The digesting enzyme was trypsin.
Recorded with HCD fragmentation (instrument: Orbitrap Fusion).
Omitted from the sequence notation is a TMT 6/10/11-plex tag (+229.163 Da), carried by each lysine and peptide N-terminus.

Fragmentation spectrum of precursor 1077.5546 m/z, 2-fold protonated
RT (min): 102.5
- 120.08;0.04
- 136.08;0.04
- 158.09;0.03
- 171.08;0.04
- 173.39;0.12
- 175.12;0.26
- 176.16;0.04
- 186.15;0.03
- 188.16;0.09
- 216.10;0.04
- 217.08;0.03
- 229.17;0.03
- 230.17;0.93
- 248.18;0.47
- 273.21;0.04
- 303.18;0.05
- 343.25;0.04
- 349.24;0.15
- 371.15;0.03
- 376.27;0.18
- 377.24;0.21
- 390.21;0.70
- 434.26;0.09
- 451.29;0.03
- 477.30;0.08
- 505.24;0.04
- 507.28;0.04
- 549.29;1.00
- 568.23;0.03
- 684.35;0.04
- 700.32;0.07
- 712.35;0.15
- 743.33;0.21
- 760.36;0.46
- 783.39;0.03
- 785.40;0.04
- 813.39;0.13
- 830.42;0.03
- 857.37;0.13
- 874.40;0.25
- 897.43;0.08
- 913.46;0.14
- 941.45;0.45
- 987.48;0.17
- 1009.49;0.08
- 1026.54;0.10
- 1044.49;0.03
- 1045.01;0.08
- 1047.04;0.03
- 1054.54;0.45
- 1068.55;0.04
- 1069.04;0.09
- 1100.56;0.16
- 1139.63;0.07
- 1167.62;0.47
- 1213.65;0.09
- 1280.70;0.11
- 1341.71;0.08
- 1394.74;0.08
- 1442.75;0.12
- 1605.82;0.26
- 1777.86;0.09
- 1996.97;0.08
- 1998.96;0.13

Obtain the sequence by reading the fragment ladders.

Given a precursor m/z of 1077.5546 and a charge of 2+, the neutral mass equals 2153.095 Da.

The y ions, taken from the C-terminus, build up from water plus a proton (19.018):
y1 175.12: +156.10 = R
y2 303.18: +128.06 = Q
y3 390.21: +87.03 = S
y4 505.24: +115.03 = D
y? 760.36: +255.12 = a gap (residues unknown)
y? 874.40: +114.04 = N
y? 987.48: +113.08 = L/I
y? 1100.56: +113.08 = L/I
y? 1213.65: +113.09 = L/I
y? 1341.71: +128.06 = Q
y? 1442.75: +101.04 = T
y? 1605.82: +163.07 = Y
y? 1777.86: +172.04 = a gap that fits D + G (order open)
Going from the last y ion to the whole peptide (MH+): 376.24 = F with the terminal +229.16

b fragments, read from the N-terminus, starting with one proton (1.007):
b1 377.24: +376.23 = F with the terminal +229.16
b2 434.26: +57.02 = G
b3 549.29: +115.03 = D
b4 712.35: +163.06 = Y
b5 813.39: +101.04 = T
b6 941.45: +128.06 = Q
b7 1054.54: +113.09 = L/I
b8 1167.62: +113.08 = L/I
b9 1280.70: +113.08 = L/I
b10 1394.74: +114.04 = N

From these steps alone: FGDYTQLLLN[gap 255.12]DSQR. Leu and Ile weigh the same, so both are written L.

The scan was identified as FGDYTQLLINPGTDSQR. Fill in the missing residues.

PGT weighs 255.122, for the gap of 255.12.
Total: 2153.096 Da calculated, 2153.095 Da from the precursor.

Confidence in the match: secure
Peak identities: imm. F = 120.08 | imm. Y = 136.08 | y1-NH3 = 158.09 | y1 = 175.12 | int SQ = 216.10 | int TD = 217.08 | whole tag = 230.17 | y2 = 303.18 | a1 = 349.24 | int PGTD = 371.15 | b1 = 377.24 | y3 = 390.21 | b2 = 434.26 | y4 = 505.24 | b3 = 549.29 | a4 = 684.35 | b4 = 712.35 | y7-NH3 = 743.33 | y7 = 760.36 | a5 = 785.40 | b5 = 813.39 | y8-NH3 = 857.37 | y8 = 874.40 | a6 = 913.46 | b6 = 941.45 | y9 = 987.48 | a7 = 1026.54 | b7 = 1054.54 | prec-H2O++ = 1068.55 | prec-NH3++ = 1069.04 | y10 = 1100.56 | a8 = 1139.63 | b8 = 1167.62 | y11 = 1213.65 | b9 = 1280.70 | y12 = 1341.71 | b10 = 1394.74 | y13 = 1442.75 | y14 = 1605.82 | y16 = 1777.86